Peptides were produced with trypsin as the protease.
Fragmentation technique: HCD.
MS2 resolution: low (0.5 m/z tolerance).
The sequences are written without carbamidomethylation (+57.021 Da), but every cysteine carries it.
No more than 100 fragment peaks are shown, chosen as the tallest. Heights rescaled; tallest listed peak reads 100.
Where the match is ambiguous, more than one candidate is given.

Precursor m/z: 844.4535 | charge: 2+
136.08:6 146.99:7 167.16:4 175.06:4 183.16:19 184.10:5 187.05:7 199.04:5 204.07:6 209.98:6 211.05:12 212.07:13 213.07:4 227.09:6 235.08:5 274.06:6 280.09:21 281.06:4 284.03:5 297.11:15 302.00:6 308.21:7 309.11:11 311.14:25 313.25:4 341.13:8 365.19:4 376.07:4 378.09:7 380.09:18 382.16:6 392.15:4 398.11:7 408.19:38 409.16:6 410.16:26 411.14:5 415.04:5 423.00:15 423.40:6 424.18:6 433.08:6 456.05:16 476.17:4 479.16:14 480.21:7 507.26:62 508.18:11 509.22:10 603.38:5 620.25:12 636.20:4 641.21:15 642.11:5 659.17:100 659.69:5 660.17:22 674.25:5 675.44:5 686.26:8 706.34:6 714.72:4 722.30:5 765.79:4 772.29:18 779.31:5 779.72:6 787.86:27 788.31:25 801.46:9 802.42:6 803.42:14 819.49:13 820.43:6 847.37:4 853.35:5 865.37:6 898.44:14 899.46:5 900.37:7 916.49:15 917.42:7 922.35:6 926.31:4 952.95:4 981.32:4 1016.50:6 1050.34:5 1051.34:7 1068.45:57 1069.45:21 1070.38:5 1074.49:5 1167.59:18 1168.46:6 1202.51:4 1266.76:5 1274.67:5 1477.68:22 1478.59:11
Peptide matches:
- IPPNVVPAKIPEGGDGQ 99%
Chemical formula: C75H122N20O24
Intensity explained: 44%
Backbone bonds with an ion: 12 of 16
Residues the ladder does not order: N4-V5, P7-A8, P11-E12, G14-D15
Assigned peaks: {"146.99": "y1", "204.07": "y2", "376.07": "y4", "433.08": "y5", "659.17": "y7", "772.29": "y8", "900.37": "y9", "1068.45": "y11", "1167.59": "y12", "1477.68": "y15", "787.86": "y16²⁺", "211.05": "b2", "308.21": "b3", "620.25": "b6", "788.31": "b8", "916.49": "b9", "187.05": "y2-NH3", "302.00": "y3-NH3", "415.04": "y5-H2O", "641.21": "y7-H2O", "1051.34": "y11-NH3", "603.38": "b6-NH3", "898.44": "b9-H2O", "183.16": "a2", "280.09": "a3", "917.42": "b9 iso1", "1069.45": "y11 iso1", "1168.46": "y12 iso1", "1478.59": "y15 iso1"}